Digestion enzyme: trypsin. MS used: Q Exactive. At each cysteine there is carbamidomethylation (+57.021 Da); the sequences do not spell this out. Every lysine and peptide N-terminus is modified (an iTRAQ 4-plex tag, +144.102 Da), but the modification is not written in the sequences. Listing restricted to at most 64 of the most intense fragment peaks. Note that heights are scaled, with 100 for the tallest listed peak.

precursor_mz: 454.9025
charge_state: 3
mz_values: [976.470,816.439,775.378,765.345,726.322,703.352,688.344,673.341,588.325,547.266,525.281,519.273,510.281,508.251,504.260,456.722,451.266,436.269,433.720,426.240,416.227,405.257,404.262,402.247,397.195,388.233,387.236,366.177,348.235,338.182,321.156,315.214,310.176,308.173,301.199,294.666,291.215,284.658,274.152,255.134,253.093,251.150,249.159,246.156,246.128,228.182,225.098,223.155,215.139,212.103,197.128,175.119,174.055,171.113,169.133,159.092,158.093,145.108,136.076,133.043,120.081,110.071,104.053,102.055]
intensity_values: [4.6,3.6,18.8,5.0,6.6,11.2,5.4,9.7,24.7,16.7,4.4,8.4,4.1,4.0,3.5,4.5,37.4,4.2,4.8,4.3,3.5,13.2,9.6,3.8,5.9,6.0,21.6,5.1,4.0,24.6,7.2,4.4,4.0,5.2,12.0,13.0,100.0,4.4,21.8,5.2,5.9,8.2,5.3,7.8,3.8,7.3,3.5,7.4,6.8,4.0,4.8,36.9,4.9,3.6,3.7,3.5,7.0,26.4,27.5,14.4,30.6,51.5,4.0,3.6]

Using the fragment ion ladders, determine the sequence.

In neutral form, the 3+ precursor at m/z 454.9025 has a mass of 1361.686 Da.

y ions, from the C-terminus, starting at water plus a proton (19.018):
y1 175.119: +156.101 = R
y2 338.182: +163.063 = Y
y3 451.266: +113.084 = L/I
y4 588.325: +137.059 = H
y5 703.352: +115.027 = D
y6 816.439: +113.087 = L/I
y7 976.470: +160.031 = C(+57.02)
Remainder from the last y ion to MH+: 386.22 = tentatively E + L/I, or N + Q, after taking off the terminal +144.10, order unknown

b-ion series, N-terminus onward, starting at 1.007 (a proton):
b1 274.152: +273.145 = E with the terminal +144.10
b2 387.236: +113.084 = L/I
b3 547.266: +160.030 = C(+57.02)
b5 775.378: +228.112 = tentatively D + L/I, or E + V, or M + P, order unknown

matched_peptide = EICLDHLYR; calculated_mass = 1361.688 Da. The steps do not tell L from I, so the letters chosen there are not shown by the ladders.

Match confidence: high
Peak identities:
mz,ion
110.071,H immonium
451.266,y3
175.119,y1
136.076,Y immonium
145.108,cleaved tag
588.325,y4
338.182,y2
274.152,b1
387.236,b2
775.378,b5
547.266,b3
133.043,C(cam) immonium
294.666,y4(2+)
703.352,y5
519.273,a3
251.150,int HL
246.156,a1
223.155,int HL-CO
321.156,y2-NH3
158.093,y1-NH3
253.093,int DH
366.177,int LDH
976.470,y7
456.722,b6(2+)
102.055,E immonium
816.439,y6
225.098,int DH-CO
504.260,b7-H2O(2+)